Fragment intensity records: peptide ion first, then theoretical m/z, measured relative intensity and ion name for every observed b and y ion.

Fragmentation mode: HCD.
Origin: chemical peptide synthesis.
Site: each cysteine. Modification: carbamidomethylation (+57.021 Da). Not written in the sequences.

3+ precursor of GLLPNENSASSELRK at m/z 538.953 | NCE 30
147.113	2	y1
171.113	12	b2
284.197	6	b3
360.206	2	y6++
416.298	3	y3
545.341	1	y4
560.783	3	y10++
617.805	13	y11++
632.373	4	y5
666.331	100	y12++
719.405	8	y6
722.873	10	y13++
790.442	3	y7
877.474	5	y8
991.517	5	y9
1120.559	4	y10
1234.602	2	y11

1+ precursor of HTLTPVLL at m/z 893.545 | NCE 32
239.114	100	b2
245.186	8	y2
352.198	28	b3
441.307	38	y4
453.246	78	b4
542.355	9	y5
649.367	22	b6
762.451	25	b7

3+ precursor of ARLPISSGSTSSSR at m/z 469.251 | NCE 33
175.119	53	y1
219.645	9	b4++
228.146	13	b2
262.151	10	y2
319.703	13	b6++
341.230	100	b3
349.183	30	y3
363.219	3	b7++
436.215	74	y4
438.282	7	b4
537.263	55	y5
551.366	55	b5
624.295	30	y6
638.398	24	b6
681.316	44	y7
725.430	9	b7
768.348	21	y8
782.452	22	b8
855.380	21	y9
869.484	5	b9

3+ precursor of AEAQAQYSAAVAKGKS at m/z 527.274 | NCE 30
201.087	99	b2
272.124	18	b3
400.183	6	b4
471.220	4	b5
555.301	57	y11++
590.820	100	y12++
654.849	24	y13++
673.839	2	b14++
690.367	61	y14++
754.889	3	y15++
1109.595	7	y11
1180.632	6	y12

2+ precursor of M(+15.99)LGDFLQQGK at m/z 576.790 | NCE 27
147.113	5	y1
204.134	13	y2
261.127	30	b2
318.148	6	b3
332.193	13	y3
433.175	9	b4
460.251	12	y4
573.336	15	y5
580.244	3	b5
693.328	2	b6
720.404	18	y6
835.431	16	y7
892.452	100	y8
949.445	3	b8
1005.536	13	y9

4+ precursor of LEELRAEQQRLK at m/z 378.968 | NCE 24
147.113	7	y1
243.134	8	b2
260.197	1	y2
336.711	3	y5++
343.537	1	y8+++
381.232	14	y9+++
416.298	1	y3
424.246	62	y10+++
436.751	1	y7++
456.253	3	b11+++
467.260	100	y11+++
514.802	8	y8++
544.357	4	y4
571.344	14	y9++
635.865	6	y10++
672.415	3	y5

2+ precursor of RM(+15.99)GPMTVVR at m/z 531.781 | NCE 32
175.119	100	y1
274.187	3	y2
304.144	3	b2
345.657	3	b6++
351.702	1	y6++
373.256	2	y3
395.191	3	b7++
444.725	1	b8++
453.730	2	y8++
458.218	1	b4
474.303	3	y4
589.258	4	b5
605.344	2	y5
690.306	13	b6
702.397	7	y6
759.418	24	y7
789.375	19	b7
888.443	15	b8
906.454	9	y8

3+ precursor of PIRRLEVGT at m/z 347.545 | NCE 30
120.066	18	y1
177.087	2	y2
262.177	7	b4++
318.719	4	b5++
383.240	100	b6++
432.774	10	b7++
461.285	29	b8++

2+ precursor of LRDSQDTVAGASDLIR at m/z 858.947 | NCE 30
175.119	38	y1
385.219	25	b3
401.287	75	y3
715.337	100	b6
802.442	25	y8
1002.558	88	y10
1316.608	62	b13
1332.675	25	y13
1429.692	12	b14
1447.702	25	y14
1542.776	12	b15

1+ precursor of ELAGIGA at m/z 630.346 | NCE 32
147.076	31	y2
243.134	38	b2
260.160	19	y3
314.171	19	b3
317.182	11	y4
371.193	100	b4
388.219	11	y5
484.277	13	b5
541.298	4	b6

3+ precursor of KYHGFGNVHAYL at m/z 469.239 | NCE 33
132.102	81	y1
215.116	19	b3++
243.627	7	b4++
292.166	7	b2
295.165	53	y2
317.161	11	b5++
345.672	5	b6++
402.693	19	b7++
429.224	18	b3
452.227	50	b8++
486.246	13	b4
489.246	4	y9++
503.261	17	y4
520.757	100	b9++
556.275	74	b10++
557.775	5	y10++
602.330	6	y5
633.314	3	b5
637.807	9	b11++
639.307	4	y11++
690.336	3	b6
716.373	4	y6
773.394	15	y7
804.379	17	b7
903.447	34	b8
920.462	2	y8
977.484	4	y9

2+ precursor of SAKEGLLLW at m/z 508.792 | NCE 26
159.076	5	b2
205.097	100	y1
287.171	2	b3
318.181	46	y2
350.205	4	b7++
406.747	3	b8++
416.214	3	b4
431.265	2	y3
473.235	2	b5
586.320	14	b6
699.404	75	b7
812.488	92	b8
858.508	13	y7

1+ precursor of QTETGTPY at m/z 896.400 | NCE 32
230.114	19	b2
279.134	100	y2
359.156	11	b3
380.182	6	y3
460.204	7	b4
517.225	7	b5
618.273	8	b6

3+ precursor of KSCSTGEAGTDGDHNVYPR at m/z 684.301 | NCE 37
175.119	39	y1
272.172	69	y2
393.206	18	y6++
435.235	55	y3
479.230	24	y8++
534.303	65	y4
615.779	20	y11++
648.346	100	y5
651.297	25	y12++
750.309	31	b7
759.300	19	b15++
785.405	88	y6
900.432	18	y7
957.454	63	y8
1072.481	35	y9
1094.442	12	b11
1230.550	46	y11
1266.490	19	b13
1301.587	37	y12
1487.651	21	y14